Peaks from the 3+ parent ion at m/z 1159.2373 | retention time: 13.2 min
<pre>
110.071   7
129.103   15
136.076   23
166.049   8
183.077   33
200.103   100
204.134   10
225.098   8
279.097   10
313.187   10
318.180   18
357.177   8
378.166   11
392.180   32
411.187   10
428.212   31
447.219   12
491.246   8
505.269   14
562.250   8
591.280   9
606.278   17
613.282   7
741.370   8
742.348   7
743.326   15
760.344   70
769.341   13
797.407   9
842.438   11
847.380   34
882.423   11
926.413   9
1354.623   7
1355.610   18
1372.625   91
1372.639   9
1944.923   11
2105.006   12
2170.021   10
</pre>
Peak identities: 110.071 (H immonium), 129.103 (y1-H2O+), 136.076 (Y immonium), 183.077 (b2-NH3+), 200.103 (b2+), 204.134 (y2+), 225.098 (int. HS), 279.097 (int. DY), 313.187 (b3+), 318.180 (y3+), 357.177 (int. QLD), 378.166 (int. DYV), 392.180 (int. LDY), 411.187 (b4-NH3+), 428.212 (b4+), 447.219 (y4+), 505.269 (int. DLYL), 562.250 (y5+), 591.280 (b5+), 613.282 (int. PGEELS), 742.348 (y7-H2O+), 743.326 (y7-NH3+), 760.344 (y7+), 847.380 (y8+), 1354.623 (y13-H2O+), 1355.610 (y13-NH3+), 1372.625 (y13+), 1944.923 (y18+), 2105.006 (y20-CH4SO+)
Best candidate: AQLDYVDLYLIHSPM[Oxidation]SLKPGEELSPTDENGK
ID confidence: 0.90
Mods: oxidation on M15; Chemical formula: C153H239N37O53S; Precursor mass error: +1.0 ppm; Bonds covered: 12 of 30; Order taken from the database: A1-Q2, V6-S13, P14-K18, P19-L23, P25-T26, G30-K31

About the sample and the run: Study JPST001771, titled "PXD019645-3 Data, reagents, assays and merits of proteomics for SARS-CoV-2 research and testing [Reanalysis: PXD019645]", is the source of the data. The study provides deep proteomes of cell line models used in SARS-CoV-2 research (Calu-3, Caco-2, ACE2-transfected A549, Vero E6) and follows proteome changes upon SARS-CoV-2 infection of Vero E6 cells. It also builds spectral libraries for DIA and PRM assays of viral proteins. The sample: material: cells. Protein cleavage by trypsin. MS used: Orbitrap Fusion Lumos.